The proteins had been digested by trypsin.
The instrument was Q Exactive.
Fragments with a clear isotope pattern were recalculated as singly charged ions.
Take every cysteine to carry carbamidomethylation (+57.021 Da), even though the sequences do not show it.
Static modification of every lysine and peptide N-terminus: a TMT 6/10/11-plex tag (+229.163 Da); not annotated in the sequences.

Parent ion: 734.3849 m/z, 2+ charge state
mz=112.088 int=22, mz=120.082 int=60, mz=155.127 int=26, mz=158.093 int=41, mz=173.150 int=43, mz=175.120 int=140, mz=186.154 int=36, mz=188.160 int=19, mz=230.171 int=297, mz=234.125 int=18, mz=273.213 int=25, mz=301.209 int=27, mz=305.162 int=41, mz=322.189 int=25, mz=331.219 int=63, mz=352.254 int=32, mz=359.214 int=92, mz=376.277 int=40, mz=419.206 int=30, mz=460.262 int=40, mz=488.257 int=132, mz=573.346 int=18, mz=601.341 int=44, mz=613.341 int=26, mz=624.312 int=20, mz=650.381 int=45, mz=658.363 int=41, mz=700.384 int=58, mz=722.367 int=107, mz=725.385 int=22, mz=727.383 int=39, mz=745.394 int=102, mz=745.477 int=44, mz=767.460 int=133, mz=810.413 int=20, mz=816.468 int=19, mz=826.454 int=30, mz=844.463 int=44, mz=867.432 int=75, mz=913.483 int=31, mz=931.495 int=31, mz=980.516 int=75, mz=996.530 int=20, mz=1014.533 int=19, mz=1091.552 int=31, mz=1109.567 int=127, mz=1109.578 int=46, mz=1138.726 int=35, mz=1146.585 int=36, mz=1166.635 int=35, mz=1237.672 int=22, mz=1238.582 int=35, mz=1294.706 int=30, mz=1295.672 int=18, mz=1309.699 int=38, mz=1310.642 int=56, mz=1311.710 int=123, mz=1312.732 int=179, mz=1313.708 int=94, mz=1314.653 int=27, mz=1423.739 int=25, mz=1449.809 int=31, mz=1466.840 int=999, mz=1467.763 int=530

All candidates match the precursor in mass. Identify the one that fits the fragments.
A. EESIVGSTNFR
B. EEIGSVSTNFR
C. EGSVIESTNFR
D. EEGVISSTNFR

Option B. Matches (b and y ions) = 10 for A, 15 for B, 8 for C and 10 for D.

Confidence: 99%
Ions assigned: 112.09: Imm-R-NH3, 120.08: Imm-F, 158.09: y1-NH3, 175.12: y1, 230.17: whole tag, 305.16: y2-NH3, 322.19: y2, 331.22: a1, 359.21: b1, 419.21: y3-NH3, 460.26: a2, 488.26: b2, 573.35: a3, 601.34: b3, 624.31: y5, 658.36: b4, 725.39: prec-H2O^2, 727.38: b5-H2O, 745.39: b5, 810.41: y7, 816.47: a6, 826.45: b6-H2O, 844.46: b6, 867.43: y8, 913.48: b7-H2O, 931.50: b7, 980.52: y9, 1014.53: b8-H2O, 1091.55: y10-H2O, 1109.57: y10, 1146.59: b9, 1467.76: prec